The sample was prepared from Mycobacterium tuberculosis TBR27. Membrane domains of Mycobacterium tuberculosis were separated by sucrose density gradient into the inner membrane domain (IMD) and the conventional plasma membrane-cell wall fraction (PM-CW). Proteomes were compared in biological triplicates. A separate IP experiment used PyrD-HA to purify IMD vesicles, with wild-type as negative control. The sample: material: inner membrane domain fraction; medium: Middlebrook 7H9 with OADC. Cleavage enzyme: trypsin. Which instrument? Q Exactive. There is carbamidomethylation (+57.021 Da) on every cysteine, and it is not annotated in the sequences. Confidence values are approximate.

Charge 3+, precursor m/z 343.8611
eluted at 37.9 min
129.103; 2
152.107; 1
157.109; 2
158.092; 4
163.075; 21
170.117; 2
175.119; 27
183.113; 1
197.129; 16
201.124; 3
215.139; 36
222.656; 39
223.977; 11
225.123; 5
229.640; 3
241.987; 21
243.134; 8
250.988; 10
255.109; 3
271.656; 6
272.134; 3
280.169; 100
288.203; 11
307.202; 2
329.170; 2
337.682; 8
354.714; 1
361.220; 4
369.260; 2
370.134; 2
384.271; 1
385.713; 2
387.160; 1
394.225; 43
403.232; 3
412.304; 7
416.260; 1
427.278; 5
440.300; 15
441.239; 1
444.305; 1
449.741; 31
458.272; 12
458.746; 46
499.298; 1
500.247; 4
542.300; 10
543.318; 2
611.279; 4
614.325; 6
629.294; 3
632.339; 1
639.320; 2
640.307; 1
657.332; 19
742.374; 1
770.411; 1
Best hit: LELDDRIR (confidence 99%)
Modifications: none
Theoretical neutral mass: 1028.5615 Da
Precursor mass error: +0.0 ppm
Matched intensity: 72%
Bonds covered: 7 of 7
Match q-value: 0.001
Protein match: Menaquinone reductase (menJ, P9WNY9)
Species: Mycobacterium tuberculosis
Residues whose order the peaks leave open: none
Explained peaks:
129.103; 2 "unknown"
152.107; 1 "unknown"
157.109; 2 "y1-H2O"
158.092; 4 "y1-NH3"
163.075; 21 "unknown"
170.117; 2 "unknown"
175.119; 27 "y1"
183.113; 1 "unknown"
197.129; 16 "unknown"
201.124; 3 "unknown"
215.139; 36 "a2"
222.656; 39 "y3²⁺"
223.977; 11 "unknown"
225.123; 5 "b2-H2O"
229.640; 3 "unknown"
241.987; 21 "unknown"
243.134; 8 "b2"
250.988; 10 "unknown"
255.109; 3 "unknown"
271.656; 6 "y4-NH3²⁺"
272.134; 3 "int(DR)"
280.169; 100 "y4²⁺"
288.203; 11 "y2"
307.202; 2 "unknown"
329.170; 2 "y5-NH3²⁺"
337.682; 8 "y5²⁺"
354.714; 1 "unknown"
361.220; 4 "unknown"
369.260; 2 "unknown"
370.134; 2 "unknown"
384.271; 1 "unknown"
385.713; 2 "y6-NH3²⁺"
387.160; 1 "int(DDR)"
394.225; 43 "y6²⁺"
403.232; 3 "unknown"
412.304; 7 "unknown"
416.260; 1 "unknown"
427.278; 5 "y3-NH3"
440.300; 15 "unknown"
441.239; 1 "unknown"
444.305; 1 "y3"
449.741; 31 "y7-H2O²⁺"
458.272; 12 "unknown"
458.746; 46 "y7²⁺"
499.298; 1 "unknown"
500.247; 4 "int(LDDR)"
542.300; 10 "y4-NH3"
543.318; 2 "unknown"
611.279; 4 "unknown"
614.325; 6 "unknown"
629.294; 3 "unknown"
632.339; 1 "unknown"
639.320; 2 "unknown"
640.307; 1 "unknown"
657.332; 19 "y5-NH3"
742.374; 1 "b6"
770.411; 1 "y6-NH3"